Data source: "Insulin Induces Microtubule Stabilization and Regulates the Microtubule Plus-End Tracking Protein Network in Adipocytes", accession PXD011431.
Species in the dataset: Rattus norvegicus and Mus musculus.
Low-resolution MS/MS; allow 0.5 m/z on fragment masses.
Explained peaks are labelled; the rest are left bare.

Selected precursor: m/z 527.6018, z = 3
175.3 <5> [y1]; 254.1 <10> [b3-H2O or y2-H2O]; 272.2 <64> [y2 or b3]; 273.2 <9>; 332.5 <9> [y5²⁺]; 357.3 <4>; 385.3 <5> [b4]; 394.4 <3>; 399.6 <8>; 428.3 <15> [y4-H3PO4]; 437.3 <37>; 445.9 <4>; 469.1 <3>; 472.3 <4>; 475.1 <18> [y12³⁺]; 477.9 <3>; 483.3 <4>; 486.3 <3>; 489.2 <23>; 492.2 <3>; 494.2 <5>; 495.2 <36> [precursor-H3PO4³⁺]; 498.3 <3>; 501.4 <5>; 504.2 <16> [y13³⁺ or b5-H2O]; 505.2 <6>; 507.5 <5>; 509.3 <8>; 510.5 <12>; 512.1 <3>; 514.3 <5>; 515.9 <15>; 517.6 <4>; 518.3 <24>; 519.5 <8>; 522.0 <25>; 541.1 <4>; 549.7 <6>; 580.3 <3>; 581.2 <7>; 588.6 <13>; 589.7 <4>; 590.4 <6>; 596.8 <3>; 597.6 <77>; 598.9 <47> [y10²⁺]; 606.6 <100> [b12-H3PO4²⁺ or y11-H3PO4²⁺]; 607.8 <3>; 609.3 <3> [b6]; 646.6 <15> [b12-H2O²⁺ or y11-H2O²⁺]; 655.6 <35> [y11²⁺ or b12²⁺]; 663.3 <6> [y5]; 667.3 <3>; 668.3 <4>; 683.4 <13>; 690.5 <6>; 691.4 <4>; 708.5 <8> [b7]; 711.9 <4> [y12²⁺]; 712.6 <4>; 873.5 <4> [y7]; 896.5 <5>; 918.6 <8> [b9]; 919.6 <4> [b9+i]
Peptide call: ASLLHSVPLHSS[Phospho]PR - very likely; else ASLLHSVPLHS[Phospho]SPR - long shot
The doubt is over which residue is modified.
Molecular formula: C66H110N21O22P; Precursor error: -2.3 ppm; Matched intensity: 51%; Backbone bonds with an ion: 6 of 13; Precursor neutral mass: 1579.784 Da; Order not shown by the fragments: A1-S2, H5-S6, P8-L9, H10-P13